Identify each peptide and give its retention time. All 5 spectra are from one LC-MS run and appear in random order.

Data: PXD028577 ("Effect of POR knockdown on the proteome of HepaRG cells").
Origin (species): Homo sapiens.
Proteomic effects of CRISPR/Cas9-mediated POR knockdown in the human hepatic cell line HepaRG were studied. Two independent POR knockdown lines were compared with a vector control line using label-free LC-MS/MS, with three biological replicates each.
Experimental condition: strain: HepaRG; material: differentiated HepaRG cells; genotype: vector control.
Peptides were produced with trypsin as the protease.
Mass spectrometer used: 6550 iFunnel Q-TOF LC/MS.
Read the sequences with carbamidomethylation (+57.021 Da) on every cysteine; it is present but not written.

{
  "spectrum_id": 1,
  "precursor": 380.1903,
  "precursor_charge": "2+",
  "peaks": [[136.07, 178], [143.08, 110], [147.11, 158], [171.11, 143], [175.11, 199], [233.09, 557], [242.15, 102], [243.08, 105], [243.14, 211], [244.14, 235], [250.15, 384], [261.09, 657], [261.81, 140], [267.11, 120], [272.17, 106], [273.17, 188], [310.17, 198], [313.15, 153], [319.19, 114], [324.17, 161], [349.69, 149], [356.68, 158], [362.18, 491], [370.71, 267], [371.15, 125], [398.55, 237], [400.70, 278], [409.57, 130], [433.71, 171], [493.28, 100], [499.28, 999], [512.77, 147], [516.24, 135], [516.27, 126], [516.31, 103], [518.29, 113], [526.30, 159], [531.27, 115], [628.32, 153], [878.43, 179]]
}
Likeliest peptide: MEPPASK
Est. probability: 0.85
Fragment ions: 499.28 y5; 261.09 b2; 233.09 a2; 250.15 y5++; 147.11 y1; 628.32 y6; 243.08 b2-H2O
RT: 6.3 min

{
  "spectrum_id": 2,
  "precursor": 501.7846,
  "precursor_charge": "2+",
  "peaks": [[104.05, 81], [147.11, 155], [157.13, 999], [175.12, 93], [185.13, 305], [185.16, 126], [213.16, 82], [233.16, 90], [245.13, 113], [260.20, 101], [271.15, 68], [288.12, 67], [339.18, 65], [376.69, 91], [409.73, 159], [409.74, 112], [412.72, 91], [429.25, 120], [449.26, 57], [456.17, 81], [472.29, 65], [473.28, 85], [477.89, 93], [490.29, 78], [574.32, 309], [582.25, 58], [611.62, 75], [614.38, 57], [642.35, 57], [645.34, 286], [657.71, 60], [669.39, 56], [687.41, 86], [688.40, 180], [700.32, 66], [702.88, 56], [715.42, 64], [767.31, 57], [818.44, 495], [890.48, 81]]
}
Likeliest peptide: AIMLLEGQK
Est. probability: 0.99
Fragment ions: 157.13 a2; 818.44 y7; 574.32 y5; 185.13 b2; 409.73 y7++; 147.11 y1; 429.25 b4; 245.13 IM internal; 687.41 y6; 104.05 imm(M); 669.39 y6-H2O
RT: 25.7 min

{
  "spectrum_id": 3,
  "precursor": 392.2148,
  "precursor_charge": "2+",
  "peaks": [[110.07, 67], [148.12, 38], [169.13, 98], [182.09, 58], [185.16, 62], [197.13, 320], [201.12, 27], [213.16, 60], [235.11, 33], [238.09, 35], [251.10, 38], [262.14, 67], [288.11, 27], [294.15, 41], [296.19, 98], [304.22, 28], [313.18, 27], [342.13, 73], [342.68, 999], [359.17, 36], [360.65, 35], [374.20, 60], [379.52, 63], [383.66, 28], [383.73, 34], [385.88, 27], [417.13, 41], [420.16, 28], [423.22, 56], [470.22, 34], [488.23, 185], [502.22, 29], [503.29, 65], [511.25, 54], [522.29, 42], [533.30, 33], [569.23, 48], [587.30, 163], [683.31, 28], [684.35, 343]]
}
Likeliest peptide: VPVPEDK
Est. probability: 0.98
Fragment ions: 342.68 y6++; 684.35 y6; 197.13 b2; 488.23 y4; 587.30 y5; 169.13 a2; 296.19 b3; 342.13 PED internal; 262.14 y2; 423.22 PVPE internal; 522.29 b5; 294.15 y5++; 470.22 y4-H2O
RT: 10.0 min

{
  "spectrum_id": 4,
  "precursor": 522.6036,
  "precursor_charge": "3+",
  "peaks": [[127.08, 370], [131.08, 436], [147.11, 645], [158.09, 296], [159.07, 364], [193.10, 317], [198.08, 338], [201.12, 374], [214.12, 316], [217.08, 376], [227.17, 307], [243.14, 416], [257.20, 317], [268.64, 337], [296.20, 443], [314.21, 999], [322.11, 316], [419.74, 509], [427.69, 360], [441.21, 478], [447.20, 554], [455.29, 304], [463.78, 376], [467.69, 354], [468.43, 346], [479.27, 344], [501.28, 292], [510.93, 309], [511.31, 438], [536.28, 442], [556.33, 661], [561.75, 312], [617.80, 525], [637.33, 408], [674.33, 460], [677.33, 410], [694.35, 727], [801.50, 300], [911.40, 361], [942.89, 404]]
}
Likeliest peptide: LSLLEVGCGTGANFK
Est. probability: 0.99
Fragment ions: 314.21 b3; 694.35 y7; 556.33 b5; 147.11 y1; 447.20 y9-H2O++; 617.80 y12-H2O++; 674.33 y13-H2O++; 296.20 b3-H2O; 536.28 y5; 131.08 GT-CO internal; 677.33 y7-NH3; 637.33 y6; 201.12 b2; 159.07 GT internal; 911.40 y9; 427.69 y8++; 479.27 y4; 268.64 y5++; 561.75 y11-NH3++; 455.29 LLEV internal
RT: 33.0 min

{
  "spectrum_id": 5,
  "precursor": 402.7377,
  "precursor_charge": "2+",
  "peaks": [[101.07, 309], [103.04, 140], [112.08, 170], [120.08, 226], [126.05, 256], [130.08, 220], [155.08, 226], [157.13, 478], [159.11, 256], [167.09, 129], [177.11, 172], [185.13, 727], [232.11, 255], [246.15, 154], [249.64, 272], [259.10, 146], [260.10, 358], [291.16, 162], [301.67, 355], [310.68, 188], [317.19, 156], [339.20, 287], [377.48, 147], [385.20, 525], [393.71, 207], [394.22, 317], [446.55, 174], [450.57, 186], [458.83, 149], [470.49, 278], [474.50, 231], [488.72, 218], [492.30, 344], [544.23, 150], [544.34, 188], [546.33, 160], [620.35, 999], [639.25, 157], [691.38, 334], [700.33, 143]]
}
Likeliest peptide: LAQFVAR
Est. probability: 0.95
Fragment ions: 620.35 y5; 185.13 b2; 157.13 a2; 492.30 y4; 691.38 y6; 394.22 prec-NH3++; 101.07 imm(Q); 120.08 imm(F); 310.68 y5++; 112.08 imm(R-NH3); 246.15 y2
RT: 17.0 min